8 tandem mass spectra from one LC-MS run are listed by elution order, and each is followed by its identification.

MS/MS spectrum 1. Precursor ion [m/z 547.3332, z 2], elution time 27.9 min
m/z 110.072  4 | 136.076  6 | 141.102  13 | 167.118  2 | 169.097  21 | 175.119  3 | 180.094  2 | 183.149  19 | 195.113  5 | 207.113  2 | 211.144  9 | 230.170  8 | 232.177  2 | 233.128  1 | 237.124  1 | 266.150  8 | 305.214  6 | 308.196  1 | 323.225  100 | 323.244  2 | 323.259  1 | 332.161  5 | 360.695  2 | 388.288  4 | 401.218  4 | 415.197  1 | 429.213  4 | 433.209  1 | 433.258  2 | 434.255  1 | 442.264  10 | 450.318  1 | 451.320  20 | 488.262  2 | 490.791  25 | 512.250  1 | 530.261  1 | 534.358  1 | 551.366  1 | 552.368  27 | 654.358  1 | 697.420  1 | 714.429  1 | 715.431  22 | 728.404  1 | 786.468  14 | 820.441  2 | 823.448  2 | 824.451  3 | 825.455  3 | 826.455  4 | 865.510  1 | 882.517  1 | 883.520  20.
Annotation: 451.320 is y1 | 552.368 is y2 | 715.431 is y3 | 786.468 is y4 | 883.520 is y5 | 442.264 is y5^2+ | 490.791 is y6^2+ | 211.144 is b2 | 308.196 is b3 | 534.358 is y2-H2O | 697.420 is y3-H2O | 865.510 is y5-H2O | 433.258 is y5-H2O^2+ | 183.149 is a2 | 141.102 is internal PA-CO | 167.118 is internal PP-CO | 169.097 is internal PA | 195.113 is internal PP | 266.150 is internal PPA | 332.161 is internal PAY | 429.213 is internal PPAY | 433.209 is internal PAYT | 530.261 is internal PPAYT | 136.076 is immonium Y | 305.214 is intact tag
Peptide call: IPPAYTK(+304.21) (near certain, 99%)
Precursor error: +1.3 ppm
Order not fixed by the main ion series: none

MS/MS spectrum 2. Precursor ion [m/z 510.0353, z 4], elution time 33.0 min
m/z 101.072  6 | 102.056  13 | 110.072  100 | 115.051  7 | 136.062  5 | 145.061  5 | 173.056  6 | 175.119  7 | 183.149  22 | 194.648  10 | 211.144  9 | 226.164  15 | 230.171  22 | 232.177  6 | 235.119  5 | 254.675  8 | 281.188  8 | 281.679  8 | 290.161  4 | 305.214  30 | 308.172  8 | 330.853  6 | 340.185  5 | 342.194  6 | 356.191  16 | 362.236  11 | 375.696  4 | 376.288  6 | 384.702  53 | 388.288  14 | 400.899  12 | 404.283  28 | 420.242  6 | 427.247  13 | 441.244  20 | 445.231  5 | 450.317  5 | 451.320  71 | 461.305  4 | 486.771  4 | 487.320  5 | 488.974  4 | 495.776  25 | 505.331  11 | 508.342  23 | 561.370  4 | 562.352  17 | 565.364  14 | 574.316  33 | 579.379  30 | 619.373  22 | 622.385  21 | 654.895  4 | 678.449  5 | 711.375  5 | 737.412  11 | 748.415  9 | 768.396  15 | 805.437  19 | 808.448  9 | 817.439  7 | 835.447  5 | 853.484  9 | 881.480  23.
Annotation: 451.320 is y1 | 226.164 is y1^2+ | 508.342 is y2 | 254.675 is y2^2+ | 565.364 is y3 | 622.385 is y4 | 737.412 is y5 | 808.448 is y6 | 362.236 is b1 | 574.316 is b3 | 711.375 is b4 | 356.191 is b4^2+ | 768.396 is b5 | 384.702 is b5^2+ | 881.480 is b6 | 441.244 is b6^2+ | 340.185 is b7^3+ | 375.696 is b5-H2O^2+ | 853.484 is a6 | 115.051 is internal GG | 145.061 is internal N(+0.98)G-CO | 173.056 is internal N(+0.98)G | 183.149 is internal PL-CO | 211.144 is internal PL | 235.119 is internal HP | 308.172 is internal HGI | 445.231 is internal HGIH | 110.072 is immonium H | 305.214 is intact tag
Peptide call: (+304.21)-GPDHGIHPLAN(+0.98)GGGK(+304.21) at M+1 (very likely, 90%)
Order not fixed by the main ion series: P2-D3, P8-L9

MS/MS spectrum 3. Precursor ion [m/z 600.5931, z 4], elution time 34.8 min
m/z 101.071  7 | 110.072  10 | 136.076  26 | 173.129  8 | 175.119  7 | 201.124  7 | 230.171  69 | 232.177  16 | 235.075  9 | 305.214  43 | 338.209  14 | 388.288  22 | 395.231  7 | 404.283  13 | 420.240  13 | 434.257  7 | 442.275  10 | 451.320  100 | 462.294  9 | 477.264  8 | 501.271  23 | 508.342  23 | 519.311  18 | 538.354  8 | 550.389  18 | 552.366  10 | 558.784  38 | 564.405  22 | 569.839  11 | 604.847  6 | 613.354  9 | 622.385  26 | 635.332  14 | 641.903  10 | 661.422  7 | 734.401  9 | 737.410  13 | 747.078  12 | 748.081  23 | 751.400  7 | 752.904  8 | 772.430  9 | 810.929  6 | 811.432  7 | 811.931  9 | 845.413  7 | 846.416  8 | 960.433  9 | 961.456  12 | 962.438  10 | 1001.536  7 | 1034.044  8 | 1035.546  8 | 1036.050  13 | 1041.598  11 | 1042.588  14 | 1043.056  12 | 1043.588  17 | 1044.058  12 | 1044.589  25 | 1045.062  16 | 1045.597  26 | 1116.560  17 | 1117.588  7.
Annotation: 451.320 is y1 | 508.342 is y2 | 622.385 is y3 | 737.410 is y4 | 641.903 is y6^2+ | 404.283 is b1 | 519.311 is b2 | 338.209 is b3^2+ | 395.231 is b4^2+ | 1001.536 is b6 | 501.271 is b6^2+ | 1116.560 is b7 | 558.784 is b7^2+ | 772.430 is b4-NH3 | 661.422 is internal DIK(+304.21) | 305.214 is intact tag
Peptide call: (+304.21)-VDRNPDDIK(+304.21)DNGK(+304.21) at M+1 (near certain, 99%)
Order not fixed by the main ion series: P5-D6, I8-K9

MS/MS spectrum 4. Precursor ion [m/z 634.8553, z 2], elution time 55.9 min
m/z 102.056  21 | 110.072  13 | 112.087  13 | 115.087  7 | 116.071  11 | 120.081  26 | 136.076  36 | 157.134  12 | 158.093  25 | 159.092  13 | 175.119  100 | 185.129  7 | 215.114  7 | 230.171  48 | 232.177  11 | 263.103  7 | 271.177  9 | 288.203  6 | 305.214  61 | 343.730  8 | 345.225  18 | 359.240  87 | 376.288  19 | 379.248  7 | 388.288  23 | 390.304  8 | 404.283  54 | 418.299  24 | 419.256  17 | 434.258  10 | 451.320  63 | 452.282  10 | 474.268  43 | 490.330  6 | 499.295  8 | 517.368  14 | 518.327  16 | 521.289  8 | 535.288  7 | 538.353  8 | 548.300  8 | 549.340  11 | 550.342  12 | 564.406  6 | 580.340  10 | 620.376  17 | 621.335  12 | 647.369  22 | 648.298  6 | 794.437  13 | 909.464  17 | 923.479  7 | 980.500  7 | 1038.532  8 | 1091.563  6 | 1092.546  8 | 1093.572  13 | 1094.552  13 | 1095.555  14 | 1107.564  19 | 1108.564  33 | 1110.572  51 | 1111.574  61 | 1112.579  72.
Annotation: 175.119 is y1 | 288.203 is y2 | 359.240 is y3 | 474.268 is y4 | 621.335 is y5 | 419.256 is b1 | 518.327 is b2 | 647.369 is b3 | 794.437 is b4 | 909.464 is b5 | 980.500 is b6 | 158.093 is y1-NH3 | 271.177 is y2-NH3 | 490.330 is a2 | 102.056 is immonium E | 112.087 is immonium R-NH3 | 120.081 is immonium F | 305.214 is intact tag
Peptide call: (+304.21)-NVEFDALR at M+1 (near certain, 99%)
Order not fixed by the main ion series: none

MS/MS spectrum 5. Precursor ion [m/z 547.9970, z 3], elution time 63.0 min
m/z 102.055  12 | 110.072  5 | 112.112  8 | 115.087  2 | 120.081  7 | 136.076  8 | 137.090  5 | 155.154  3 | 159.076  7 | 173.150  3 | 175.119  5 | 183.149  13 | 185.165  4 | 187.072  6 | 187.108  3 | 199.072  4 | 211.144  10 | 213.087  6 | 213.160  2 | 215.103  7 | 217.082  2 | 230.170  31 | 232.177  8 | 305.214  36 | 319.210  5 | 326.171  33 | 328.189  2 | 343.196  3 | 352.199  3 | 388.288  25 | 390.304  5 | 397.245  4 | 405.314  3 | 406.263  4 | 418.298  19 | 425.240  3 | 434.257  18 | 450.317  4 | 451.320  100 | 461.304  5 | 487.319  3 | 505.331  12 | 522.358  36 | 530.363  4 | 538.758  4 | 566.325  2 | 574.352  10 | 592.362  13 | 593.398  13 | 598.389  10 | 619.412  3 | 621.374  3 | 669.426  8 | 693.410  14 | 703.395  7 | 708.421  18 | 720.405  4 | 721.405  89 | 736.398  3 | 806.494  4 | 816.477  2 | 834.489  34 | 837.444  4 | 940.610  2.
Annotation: 451.320 is y1 | 522.358 is y2 | 593.398 is y3 | 708.421 is y4 | 418.298 is b1 | 505.331 is b2 | 592.362 is b3 | 721.405 is b4 | 834.489 is b5 | 487.319 is b2-H2O | 574.352 is b3-H2O | 703.395 is b4-H2O | 816.477 is b5-H2O | 390.304 is a1 | 693.410 is a4 | 806.494 is a5 | 159.076 is internal DA-CO | 185.165 is internal LV-CO | 187.072 is internal DA | 187.108 is internal VD-CO | 199.072 is internal SE-H2O | 213.160 is internal LV | 215.103 is internal VD | 217.082 is internal SE | 328.189 is internal LVD | 102.055 is immonium E | 305.214 is intact tag
Peptide call: (+304.21)-LSSELVDAAK(+304.21) at M+1 (near certain, 99%)
Order not fixed by the main ion series: none

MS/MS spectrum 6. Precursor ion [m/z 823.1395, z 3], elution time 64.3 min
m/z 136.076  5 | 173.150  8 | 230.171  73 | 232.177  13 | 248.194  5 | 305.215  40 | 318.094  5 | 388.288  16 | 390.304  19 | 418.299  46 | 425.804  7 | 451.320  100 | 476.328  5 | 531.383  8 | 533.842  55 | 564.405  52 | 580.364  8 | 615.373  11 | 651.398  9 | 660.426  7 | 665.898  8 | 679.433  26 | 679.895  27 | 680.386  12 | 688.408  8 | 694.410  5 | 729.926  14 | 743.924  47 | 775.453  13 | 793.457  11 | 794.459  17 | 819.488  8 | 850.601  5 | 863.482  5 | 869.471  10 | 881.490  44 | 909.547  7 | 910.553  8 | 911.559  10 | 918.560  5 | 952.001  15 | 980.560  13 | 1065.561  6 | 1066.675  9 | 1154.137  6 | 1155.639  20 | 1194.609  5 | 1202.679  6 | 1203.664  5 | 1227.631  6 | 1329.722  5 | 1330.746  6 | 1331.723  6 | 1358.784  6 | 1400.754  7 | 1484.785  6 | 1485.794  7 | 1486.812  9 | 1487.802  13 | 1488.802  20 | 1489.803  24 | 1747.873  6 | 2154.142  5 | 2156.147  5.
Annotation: 451.320 is y1 | 564.405 is y2 | 679.433 is y3 | 794.459 is y4 | 881.490 is y5 | 980.560 is y6 | 418.299 is b1 | 850.601 is b2 | 425.804 is b2^2+ | 476.328 is b3^2+ | 1066.675 is b4 | 533.842 is b4^2+ | 615.373 is b5^2+ | 1358.784 is b6 | 679.895 is b6^2+ | 743.924 is b7^2+ | 793.457 is b8^2+ | 952.001 is b11^2+ | 863.482 is y5-H2O | 390.304 is a1 | 318.094 is internal SDD | 136.076 is immonium Y | 305.215 is intact tag
Peptide call: (+304.21)-LK(+304.21)TDYEQVSDDIK(+304.21) at M+1 (near certain, 99%)
Order not fixed by the main ion series: none

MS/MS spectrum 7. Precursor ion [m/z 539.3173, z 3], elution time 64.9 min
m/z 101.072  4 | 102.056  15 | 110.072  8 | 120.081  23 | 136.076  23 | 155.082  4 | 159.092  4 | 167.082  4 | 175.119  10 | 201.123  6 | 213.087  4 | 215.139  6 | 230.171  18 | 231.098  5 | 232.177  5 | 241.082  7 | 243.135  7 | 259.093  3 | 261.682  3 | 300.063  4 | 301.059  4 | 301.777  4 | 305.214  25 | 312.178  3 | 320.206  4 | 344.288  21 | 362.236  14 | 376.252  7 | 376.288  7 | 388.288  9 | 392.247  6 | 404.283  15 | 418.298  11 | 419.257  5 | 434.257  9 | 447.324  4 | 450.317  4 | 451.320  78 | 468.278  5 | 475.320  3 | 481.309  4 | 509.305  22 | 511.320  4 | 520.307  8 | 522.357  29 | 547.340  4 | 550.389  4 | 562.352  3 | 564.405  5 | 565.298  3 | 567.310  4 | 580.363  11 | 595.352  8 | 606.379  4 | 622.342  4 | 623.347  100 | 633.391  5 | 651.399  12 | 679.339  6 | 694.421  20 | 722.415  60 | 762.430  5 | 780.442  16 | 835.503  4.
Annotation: 451.320 is y1 | 522.357 is y2 | 261.682 is y2^2+ | 651.399 is y3 | 780.442 is y4 | 362.236 is b1 | 509.305 is b2 | 623.347 is b3 | 722.415 is b4 | 835.503 is b5 | 633.391 is y3-H2O | 762.430 is y4-H2O | 481.309 is a2 | 595.352 is a3 | 694.421 is a4 | 215.139 is internal IE-CO | 231.098 is internal EE-CO | 241.082 is internal EE-H2O | 243.135 is internal IE | 259.093 is internal EE | 102.056 is immonium E | 120.081 is immonium F | 305.214 is intact tag
Peptide call: (+304.21)-GFNVIEEAK(+304.21) at M+1 (near certain, 99%)
Order not fixed by the main ion series: none

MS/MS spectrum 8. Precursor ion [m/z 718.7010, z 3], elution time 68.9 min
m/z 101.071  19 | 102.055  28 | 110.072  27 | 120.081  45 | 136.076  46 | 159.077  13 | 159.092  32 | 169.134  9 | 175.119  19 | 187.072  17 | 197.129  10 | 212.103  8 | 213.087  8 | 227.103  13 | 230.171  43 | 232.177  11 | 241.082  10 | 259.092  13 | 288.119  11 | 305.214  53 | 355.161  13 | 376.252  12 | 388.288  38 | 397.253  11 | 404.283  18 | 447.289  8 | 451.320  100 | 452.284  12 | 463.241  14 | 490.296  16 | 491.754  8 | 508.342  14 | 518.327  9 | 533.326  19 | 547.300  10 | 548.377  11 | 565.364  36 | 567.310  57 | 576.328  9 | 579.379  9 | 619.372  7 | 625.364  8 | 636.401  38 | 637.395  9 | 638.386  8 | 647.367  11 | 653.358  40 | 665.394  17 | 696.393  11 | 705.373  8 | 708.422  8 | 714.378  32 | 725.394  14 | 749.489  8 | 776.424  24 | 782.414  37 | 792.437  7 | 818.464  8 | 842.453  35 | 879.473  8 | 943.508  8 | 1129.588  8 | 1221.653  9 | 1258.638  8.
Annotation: 451.320 is y1 | 565.364 is y2 | 725.394 is y3 | 782.414 is y4 | 452.284 is b1 | 567.310 is b2 | 714.378 is b3 | 288.119 is internal TGE | 101.071 is immonium Q | 102.055 is immonium E | 120.081 is immonium F | 305.214 is intact tag
Peptide call: (+304.21)-FDFQTGEEIGC(+57.02)NK(+304.21) at M+1 (near certain, 99%)
Order not fixed by the main ion series: Q4-I9

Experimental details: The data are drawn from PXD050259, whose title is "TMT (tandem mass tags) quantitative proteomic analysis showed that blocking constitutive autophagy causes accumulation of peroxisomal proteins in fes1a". Source species: Arabidopsis thaliana. The sample: material: seedlings; medium: MS solid medium. Proteins were cut into peptides with trypsin. Instrument = Q Exactive HF; fragmentation = HCD.